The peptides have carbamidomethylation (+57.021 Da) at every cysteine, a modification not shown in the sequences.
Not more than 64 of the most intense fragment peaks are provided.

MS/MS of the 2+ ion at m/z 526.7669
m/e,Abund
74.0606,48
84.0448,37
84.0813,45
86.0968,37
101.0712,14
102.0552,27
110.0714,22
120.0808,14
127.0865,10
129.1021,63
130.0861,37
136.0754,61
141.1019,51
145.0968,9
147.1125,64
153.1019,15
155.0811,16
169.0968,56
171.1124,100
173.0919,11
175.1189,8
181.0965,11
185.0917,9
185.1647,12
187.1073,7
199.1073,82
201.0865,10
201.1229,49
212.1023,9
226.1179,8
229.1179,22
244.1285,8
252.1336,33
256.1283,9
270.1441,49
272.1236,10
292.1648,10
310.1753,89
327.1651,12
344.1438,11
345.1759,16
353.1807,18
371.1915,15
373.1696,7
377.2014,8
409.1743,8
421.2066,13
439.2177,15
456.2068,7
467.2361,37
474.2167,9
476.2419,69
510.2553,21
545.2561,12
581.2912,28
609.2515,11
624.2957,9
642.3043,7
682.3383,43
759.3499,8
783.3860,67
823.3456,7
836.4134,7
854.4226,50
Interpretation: TPATTAAEYK [near certain]
Modifications: none; Formula: C46H73N11O17; Precursor mass error: +0.6 ppm; Explained intensity: 79%; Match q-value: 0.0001; Source protein: Calnexin (CANX, A0A671UDM8); Residues: 529-538; Taxon: Sparus aurata; Neutral mass: 1051.519 Da; Order taken from the database: none
Explained peaks:
a2	171.11
y2	310.18
b2	199.11
y9^2	476.24
y7	783.39
y1	147.11
y1-H2O	129.10
Y immonium	136.08
internal PA	169.10
internal PA-CO	141.10
y8	854.42
b3	270.14
a1	74.06
K-NH3 immonium	84.08
y6	682.34
E-H2O immonium	84.04
y1-NH3	130.09
y9-H2O^2	467.24
b3-H2O	252.13
y5	581.29
E immonium	102.06
y4	510.26
b4-H2O	353.18
internal ATTA	345.18
internal AT-H2O	155.08
b4	371.19
y3	439.22
y3-H2O	421.21
internal AT	173.09
b2-H2O	181.10
internal AE	201.09
internal AAE	272.12
y2-H2O	292.16
internal AT-CO	145.10
internal TAA-H2O	226.12
internal TAA	244.13
y8-H2O	836.41
internal TAAE	373.17

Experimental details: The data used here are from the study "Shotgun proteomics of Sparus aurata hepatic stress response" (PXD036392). This one is from Sparus aurata. Protein cleavage by trypsin. Acquired on Q Exactive.